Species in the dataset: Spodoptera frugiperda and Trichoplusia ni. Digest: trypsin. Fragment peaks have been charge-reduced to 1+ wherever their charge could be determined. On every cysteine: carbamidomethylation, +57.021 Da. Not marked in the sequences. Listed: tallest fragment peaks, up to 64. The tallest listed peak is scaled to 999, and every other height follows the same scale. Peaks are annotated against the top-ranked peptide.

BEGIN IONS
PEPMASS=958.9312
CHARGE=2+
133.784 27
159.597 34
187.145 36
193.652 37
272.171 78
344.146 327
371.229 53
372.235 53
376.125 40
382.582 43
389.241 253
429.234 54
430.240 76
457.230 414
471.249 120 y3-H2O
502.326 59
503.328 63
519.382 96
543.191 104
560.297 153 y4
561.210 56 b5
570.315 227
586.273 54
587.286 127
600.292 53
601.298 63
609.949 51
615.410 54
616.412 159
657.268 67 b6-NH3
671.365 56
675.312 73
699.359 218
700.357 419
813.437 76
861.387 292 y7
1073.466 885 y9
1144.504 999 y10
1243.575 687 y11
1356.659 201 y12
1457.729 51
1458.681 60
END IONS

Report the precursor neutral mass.
In daltons, 1915.848, from (m/z − 1.00728) × 2.

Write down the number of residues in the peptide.
Number of residues: 17.

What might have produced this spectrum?
NACNTLVAPDADDAWQR, probability 0.99